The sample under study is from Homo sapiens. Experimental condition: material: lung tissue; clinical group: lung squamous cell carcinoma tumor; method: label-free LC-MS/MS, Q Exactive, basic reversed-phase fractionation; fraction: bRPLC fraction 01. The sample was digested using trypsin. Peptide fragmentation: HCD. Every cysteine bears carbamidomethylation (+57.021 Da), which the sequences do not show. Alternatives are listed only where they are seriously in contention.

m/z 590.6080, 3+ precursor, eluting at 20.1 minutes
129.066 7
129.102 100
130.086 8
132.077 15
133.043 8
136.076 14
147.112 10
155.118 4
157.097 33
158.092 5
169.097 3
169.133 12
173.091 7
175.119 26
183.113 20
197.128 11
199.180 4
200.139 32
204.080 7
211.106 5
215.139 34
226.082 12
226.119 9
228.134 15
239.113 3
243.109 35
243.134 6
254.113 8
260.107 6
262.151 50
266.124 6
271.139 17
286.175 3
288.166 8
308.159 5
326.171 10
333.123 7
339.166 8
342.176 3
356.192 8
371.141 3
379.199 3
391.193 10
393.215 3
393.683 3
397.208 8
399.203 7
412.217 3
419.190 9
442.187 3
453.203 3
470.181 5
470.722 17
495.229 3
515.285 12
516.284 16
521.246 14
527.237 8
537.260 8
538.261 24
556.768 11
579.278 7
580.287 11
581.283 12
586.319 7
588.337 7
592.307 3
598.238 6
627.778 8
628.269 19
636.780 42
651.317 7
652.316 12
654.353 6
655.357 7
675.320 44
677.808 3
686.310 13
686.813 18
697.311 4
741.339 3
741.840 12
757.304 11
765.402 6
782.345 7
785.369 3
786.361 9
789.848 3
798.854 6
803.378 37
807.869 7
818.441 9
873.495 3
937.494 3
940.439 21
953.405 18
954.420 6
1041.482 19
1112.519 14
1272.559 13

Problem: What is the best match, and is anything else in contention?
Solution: [Carbamyl]-LNQVCATHQHFESR [0.99]

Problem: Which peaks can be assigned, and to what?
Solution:
ion	m/z
a1	129.102
immonium C(cam)	133.043
b1	157.097
y1-17	158.092
internal-AT	173.091
y1	175.119
internal-QV-28	200.139
internal-QV	228.134
internal-TH	239.113
internal-NQ	243.109
b2-17	254.113
internal-VC	260.107
y2	262.151
internal-HQ	266.124
b2	271.139
internal-CAT	333.123
internal-NQV	342.176
y3	391.193
y6-17^2	393.683
b3	399.203
internal-CATH	470.181
y7^2	470.722
y8^2	521.246
y4	538.261
y9^2	556.768
y10-18^2	627.778
y10-17^2	628.269
y10^2	636.780
y5	675.320
y11^2	686.310
y11^2+i	686.813
y12-18^2	741.339
y6-18	785.369
b13-17^2	789.848
y13-17^2	798.854
y6	803.378
y7	940.439
y8	1041.482
y9	1112.519
y10	1272.559